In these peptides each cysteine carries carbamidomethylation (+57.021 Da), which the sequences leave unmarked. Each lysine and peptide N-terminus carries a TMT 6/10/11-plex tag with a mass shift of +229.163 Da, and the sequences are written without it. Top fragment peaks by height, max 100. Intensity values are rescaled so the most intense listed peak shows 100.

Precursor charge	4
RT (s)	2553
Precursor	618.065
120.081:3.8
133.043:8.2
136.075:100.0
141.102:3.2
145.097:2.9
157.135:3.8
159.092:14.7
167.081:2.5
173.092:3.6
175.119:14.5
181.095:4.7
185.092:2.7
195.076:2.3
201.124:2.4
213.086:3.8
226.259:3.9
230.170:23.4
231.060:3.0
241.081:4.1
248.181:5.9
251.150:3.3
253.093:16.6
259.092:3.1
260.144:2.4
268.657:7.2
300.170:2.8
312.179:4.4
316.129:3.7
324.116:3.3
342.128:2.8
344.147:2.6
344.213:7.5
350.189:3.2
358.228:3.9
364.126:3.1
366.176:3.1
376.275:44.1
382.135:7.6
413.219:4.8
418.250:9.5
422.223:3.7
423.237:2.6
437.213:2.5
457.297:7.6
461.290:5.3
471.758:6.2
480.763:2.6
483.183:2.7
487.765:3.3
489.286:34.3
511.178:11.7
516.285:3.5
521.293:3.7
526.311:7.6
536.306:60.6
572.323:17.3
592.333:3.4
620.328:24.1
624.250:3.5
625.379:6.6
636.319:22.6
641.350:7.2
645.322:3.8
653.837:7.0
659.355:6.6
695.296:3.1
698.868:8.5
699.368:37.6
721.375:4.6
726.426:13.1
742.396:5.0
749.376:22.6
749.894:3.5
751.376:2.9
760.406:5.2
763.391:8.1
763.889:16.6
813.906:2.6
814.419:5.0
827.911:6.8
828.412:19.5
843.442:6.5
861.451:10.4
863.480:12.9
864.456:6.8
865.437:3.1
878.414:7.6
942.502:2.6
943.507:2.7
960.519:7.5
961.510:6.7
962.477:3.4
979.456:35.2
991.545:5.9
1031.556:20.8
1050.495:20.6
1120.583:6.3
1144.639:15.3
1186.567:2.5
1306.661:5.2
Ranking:
1. STAMEETAIWEQHTVTLHR: very high, 99%
PTMs: only the fixed ones; Monoisotopic mass: 2468.2321 Da; Backbone bonds with an ion: 16 of 18; Protein match: Tight junction protein 1 (TJP1, Q07157); Protein positions: 10-28; Organism: Homo sapiens; Residues whose order the peaks leave open: S1-T2, T16-L17
Matched peaks: 979.456 b7, 489.286 b3, 620.328 b4, 230.170 tag ion, 749.376 b5, 1050.495 b8, 159.092 immonium W, 175.119 y1, 726.426 y6, 863.480 y7, 418.250 b2, 526.311 y4, 878.414 b6, 653.837 y10^2, 625.379 y5, 1120.583 y9, 991.545 y8, 461.290 a3, 1306.661 y10, 721.375 a5, 312.179 y2, 645.322 y10-NH3^2, 592.333 a4, 487.765 y8-NH3^2, 423.237 y7-H2O^2

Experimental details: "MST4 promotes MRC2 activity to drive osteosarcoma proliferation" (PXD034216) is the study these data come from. Organism of origin: Homo sapiens. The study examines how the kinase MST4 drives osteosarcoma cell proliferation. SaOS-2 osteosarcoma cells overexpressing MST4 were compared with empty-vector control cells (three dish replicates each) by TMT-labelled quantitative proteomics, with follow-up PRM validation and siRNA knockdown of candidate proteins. Experimental condition: strain: SaOS-2; material: osteosarcoma cells; tmt mix: MST4 overexpression and empty vector control, three replicates each. Digestion: trypsin. Fragmentation: HCD; instrument: Orbitrap Fusion.